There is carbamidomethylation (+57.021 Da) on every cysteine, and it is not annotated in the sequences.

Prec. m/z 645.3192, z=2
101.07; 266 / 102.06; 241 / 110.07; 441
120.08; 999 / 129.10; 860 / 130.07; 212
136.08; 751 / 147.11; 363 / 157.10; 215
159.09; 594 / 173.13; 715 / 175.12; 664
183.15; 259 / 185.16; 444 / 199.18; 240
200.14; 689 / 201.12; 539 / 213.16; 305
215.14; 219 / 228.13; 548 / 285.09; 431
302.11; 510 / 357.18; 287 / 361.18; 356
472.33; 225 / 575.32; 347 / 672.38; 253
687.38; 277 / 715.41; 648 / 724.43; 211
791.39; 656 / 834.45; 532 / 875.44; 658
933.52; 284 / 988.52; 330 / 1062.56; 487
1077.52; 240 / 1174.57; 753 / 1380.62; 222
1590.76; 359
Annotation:
- y1, 175.12
- y8, 875.44
- y7, 715.41
- immonium W, 159.09
- b2, 302.11
- y9, 988.52
- internal GDAI, 357.18
- y4, 472.33
What it could be:
1. WDICAGDAILR	99%
Calculated mass: 1288.6234 Da
Mass error: +0.3 ppm
Matched intensity: 22%
Bond coverage: 5 of 10
Protein: inositol-phosphate phosphatase (NEMVEDRAFT_v1g171986, A7SLX4)
Species: Nematostella vectensis
Order taken from the database: W1-D2, A5-D7, A8-L10

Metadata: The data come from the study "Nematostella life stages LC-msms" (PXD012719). Derived from Nematostella vectensis. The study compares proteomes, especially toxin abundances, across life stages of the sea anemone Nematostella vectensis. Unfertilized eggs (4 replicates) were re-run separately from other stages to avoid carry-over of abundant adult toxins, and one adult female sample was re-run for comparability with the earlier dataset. Proteins were proteolysed with trypsin. Run on Q Exactive. Fragments with a clear isotope pattern were recalculated as singly charged ions.